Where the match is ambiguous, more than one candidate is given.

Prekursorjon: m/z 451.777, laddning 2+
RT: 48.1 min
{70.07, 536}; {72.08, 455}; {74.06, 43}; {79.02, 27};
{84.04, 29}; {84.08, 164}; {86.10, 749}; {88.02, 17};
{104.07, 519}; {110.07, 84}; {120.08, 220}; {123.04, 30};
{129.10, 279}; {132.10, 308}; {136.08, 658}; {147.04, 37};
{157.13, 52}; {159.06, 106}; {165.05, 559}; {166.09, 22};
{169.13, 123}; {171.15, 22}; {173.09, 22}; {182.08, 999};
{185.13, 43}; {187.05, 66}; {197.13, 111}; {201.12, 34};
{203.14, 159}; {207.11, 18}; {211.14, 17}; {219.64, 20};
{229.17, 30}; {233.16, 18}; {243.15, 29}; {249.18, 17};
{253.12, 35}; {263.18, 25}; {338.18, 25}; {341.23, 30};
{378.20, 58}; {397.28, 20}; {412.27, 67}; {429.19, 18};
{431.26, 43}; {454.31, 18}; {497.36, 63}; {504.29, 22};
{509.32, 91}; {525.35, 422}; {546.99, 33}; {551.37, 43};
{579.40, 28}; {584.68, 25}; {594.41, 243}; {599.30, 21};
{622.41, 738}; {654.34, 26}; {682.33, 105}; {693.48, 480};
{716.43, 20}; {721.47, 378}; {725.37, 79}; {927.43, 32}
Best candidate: LARLAPVY - 99%
PTMs: none; Monoisotopic mass: 901.5385 Da; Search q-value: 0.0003; Protein's organism: Homo sapiens; Measured neutral mass: 901.539 Da; Residues whose order the peaks leave open: L1-A2
Identified fragments:
{70.07, 536} imm P; {72.08, 455} imm V; {74.06, 43} unassigned; {79.02, 27} unassigned;
{84.04, 29} unassigned; {84.08, 164} unassigned; {86.10, 749} imm L/I; {88.02, 17} unassigned;
{104.07, 519} unassigned; {110.07, 84} unassigned; {120.08, 220} unassigned; {123.04, 30} unassigned;
{129.10, 279} unassigned; {132.10, 308} unassigned; {136.08, 658} imm Y; {147.04, 37} unassigned;
{157.13, 52} a2; {159.06, 106} unassigned; {165.05, 559} unassigned; {166.09, 22} unassigned;
{169.13, 123} PV-CO internal; {171.15, 22} unassigned; {173.09, 22} unassigned; {182.08, 999} y1;
{185.13, 43} b2; {187.05, 66} unassigned; {197.13, 111} PV internal; {201.12, 34} unassigned;
{203.14, 159} unassigned; {207.11, 18} unassigned; {211.14, 17} unassigned; {219.64, 20} unassigned;
{229.17, 30} unassigned; {233.16, 18} unassigned; {243.15, 29} unassigned; {249.18, 17} unassigned;
{253.12, 35} unassigned; {263.18, 25} b5^2+; {338.18, 25} unassigned; {341.23, 30} b3;
{378.20, 58} y3; {397.28, 20} unassigned; {412.27, 67} ARLA internal; {429.19, 18} unassigned;
{431.26, 43} unassigned; {454.31, 18} b4; {497.36, 63} a5; {504.29, 22} unassigned;
{509.32, 91} unassigned; {525.35, 422} b5; {546.99, 33} unassigned; {551.37, 43} unassigned;
{579.40, 28} unassigned; {584.68, 25} unassigned; {594.41, 243} a6; {599.30, 21} unassigned;
{622.41, 738} b6; {654.34, 26} unassigned; {682.33, 105} unassigned; {693.48, 480} a7;
{716.43, 20} unassigned; {721.47, 378} b7; {725.37, 79} unassigned; {927.43, 32} unassigned

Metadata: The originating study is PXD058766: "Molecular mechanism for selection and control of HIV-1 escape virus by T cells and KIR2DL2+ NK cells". Species in the dataset: Homo sapiens and Human immunodeficiency virus 1. Sample details: strain: CD4.221-C*12:02; material: B lymphoblastoid cells; treatment: HIV-1 NL4-3 PolV472A infection; genotype: virus Pol V472A mutant; time: 3 days post infection; extract: HLA class I peptides (W6/32 immunoprecipitation); fraction: even fraction pool. The spectra come from peptides that were not subjected to protease digestion. Data acquired on Q Exactive HF.